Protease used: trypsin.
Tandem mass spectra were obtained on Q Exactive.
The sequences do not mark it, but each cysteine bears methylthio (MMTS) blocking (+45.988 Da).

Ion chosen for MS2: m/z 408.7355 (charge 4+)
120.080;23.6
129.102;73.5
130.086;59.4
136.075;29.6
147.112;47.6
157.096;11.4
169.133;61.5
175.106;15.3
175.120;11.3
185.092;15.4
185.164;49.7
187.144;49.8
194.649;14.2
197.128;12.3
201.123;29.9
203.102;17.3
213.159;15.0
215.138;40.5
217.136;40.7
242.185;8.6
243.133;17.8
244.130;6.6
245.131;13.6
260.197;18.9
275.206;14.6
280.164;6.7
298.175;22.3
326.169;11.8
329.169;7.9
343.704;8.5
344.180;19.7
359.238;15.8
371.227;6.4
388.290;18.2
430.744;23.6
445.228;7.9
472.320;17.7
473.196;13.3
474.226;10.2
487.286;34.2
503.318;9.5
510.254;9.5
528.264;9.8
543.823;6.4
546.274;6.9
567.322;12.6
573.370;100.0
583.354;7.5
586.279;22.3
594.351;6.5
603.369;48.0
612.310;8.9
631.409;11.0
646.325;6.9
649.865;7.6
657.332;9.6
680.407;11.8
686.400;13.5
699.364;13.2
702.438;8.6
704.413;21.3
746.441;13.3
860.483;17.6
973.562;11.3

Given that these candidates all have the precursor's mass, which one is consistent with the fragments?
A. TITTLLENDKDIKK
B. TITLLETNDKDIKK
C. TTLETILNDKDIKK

TTLETILNDKDIKK, candidate C. Ion matches (b and y): 10 for A, 10 for B and 16 for C.

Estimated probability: 0.99
Fragment annotation: y1 147.11, y2 275.21, y3 388.29, y3 2+ 194.65, y4 503.32, y5 631.41, y6 746.44, y7 860.48, y7 2+ 430.74, y8 973.56, y8 2+ 487.29, y9 2+ 543.82, y10 2+ 594.35, b2 203.10, b4 445.23, b5 546.27, y1-H2O 129.10, y1-NH3 130.09, y11-H2O 2+ 649.87, b2-H2O 185.09, b3-H2O 298.18, b5-H2O 528.26, a2 175.11, internal-TLE-H2O 326.17, internal-TLE 344.18, internal-NDKD 473.20